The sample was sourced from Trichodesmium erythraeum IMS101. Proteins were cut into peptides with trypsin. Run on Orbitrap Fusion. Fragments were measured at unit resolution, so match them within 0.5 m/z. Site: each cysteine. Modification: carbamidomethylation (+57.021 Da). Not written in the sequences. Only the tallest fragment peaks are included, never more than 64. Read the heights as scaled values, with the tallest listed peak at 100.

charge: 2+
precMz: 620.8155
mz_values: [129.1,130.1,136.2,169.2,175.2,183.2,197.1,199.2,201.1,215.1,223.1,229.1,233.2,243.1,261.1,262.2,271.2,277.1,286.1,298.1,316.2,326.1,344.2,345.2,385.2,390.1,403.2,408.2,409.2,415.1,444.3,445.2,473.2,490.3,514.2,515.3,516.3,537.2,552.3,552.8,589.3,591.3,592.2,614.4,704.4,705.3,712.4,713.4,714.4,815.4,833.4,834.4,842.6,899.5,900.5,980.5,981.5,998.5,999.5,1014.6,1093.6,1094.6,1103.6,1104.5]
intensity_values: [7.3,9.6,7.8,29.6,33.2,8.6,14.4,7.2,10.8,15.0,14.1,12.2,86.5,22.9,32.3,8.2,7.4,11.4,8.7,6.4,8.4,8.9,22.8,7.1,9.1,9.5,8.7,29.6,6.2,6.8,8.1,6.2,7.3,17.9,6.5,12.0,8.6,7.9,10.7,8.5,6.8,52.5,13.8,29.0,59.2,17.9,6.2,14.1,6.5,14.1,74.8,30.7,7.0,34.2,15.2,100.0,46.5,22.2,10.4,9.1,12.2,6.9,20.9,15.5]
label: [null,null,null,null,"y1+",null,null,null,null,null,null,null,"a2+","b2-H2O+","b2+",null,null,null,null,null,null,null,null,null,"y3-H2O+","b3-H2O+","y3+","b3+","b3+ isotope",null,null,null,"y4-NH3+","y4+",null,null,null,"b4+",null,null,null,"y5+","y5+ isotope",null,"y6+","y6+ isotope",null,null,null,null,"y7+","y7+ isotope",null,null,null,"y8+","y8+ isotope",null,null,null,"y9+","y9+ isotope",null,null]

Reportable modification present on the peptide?
Yes. On the peptide: oxidation on M1.

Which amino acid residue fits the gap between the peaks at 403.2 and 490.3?
The two peaks differ by 87.1; this matches serine (S), residue mass 87.0.

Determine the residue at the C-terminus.
The residue is arginine (R).

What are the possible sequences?
M[Oxidation]LFELTSIDR (prob. 99%)

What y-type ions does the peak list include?
y1, y3, y4, y5, y6, y7, y8 and y9.

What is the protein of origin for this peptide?
Anti-sigma factor antagonist (Tery_0920, Q117K6), residues 81 to 90.

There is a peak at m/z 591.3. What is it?
m/z: 591.3 | Ion: y5+ | Description: the last 5 residues (TSIDR), charge 1+

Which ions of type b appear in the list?
b2, b3 and b4.